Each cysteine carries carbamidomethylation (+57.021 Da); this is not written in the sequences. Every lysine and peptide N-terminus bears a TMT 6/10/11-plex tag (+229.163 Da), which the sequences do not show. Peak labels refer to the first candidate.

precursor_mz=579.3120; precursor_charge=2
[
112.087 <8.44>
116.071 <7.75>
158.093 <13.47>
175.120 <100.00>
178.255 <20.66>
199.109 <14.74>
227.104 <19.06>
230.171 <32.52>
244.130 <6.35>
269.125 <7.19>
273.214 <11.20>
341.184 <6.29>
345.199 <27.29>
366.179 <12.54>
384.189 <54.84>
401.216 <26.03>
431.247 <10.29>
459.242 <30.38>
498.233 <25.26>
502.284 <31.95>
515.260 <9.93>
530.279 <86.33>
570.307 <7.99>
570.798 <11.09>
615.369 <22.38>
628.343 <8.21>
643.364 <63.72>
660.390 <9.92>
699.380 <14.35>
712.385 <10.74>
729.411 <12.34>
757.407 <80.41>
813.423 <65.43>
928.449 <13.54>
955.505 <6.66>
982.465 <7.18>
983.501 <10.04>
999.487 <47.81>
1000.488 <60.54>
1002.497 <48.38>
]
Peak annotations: imm R-NH3 at 112.087, y1-NH3+ at 158.093, y1+ at 175.120, PE-CO internal at 199.109, PE internal at 227.104, tag ion at 230.171, b1+ at 345.199, y3-NH3+ at 384.189, y3+ at 401.216, a2+ at 431.247, b2+ at 459.242, y4-NH3+ at 498.233, a3+ at 502.284, y4+ at 515.260, b3+ at 530.279, prec-H2O++ at 570.307, prec-NH3++ at 570.798, a4+ at 615.369, y5+ at 628.343, b4+ at 643.364, y6+ at 699.380, a5+ at 729.411, b5+ at 757.407, y7+ at 813.423, a7+ at 955.505, b7+ at 983.501
Assignment: DNALNPER
Conf.: very high, 99%
Mods: only the fixed ones
Theoretical neutral mass: 1156.6039 Da
Mass error: +4.8 ppm
Backbone bonds with an ion: 6 of 7
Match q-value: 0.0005
Organism: Desulfitobacterium hafniense
Neutral mass: 1156.609 Da
Order not fixed by the main ion series: P6-E7

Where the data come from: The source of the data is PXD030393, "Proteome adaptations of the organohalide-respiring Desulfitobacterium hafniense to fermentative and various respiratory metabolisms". This one is from Desulfitobacterium hafniense DCB-2. Sample conditions: strain: DCB-2; material: cells; extract: OFF-Gel peptide fraction; fraction: 02. Digestion was done with trypsin. MS2 spectra: HCD, acquired on Orbitrap Fusion Lumos.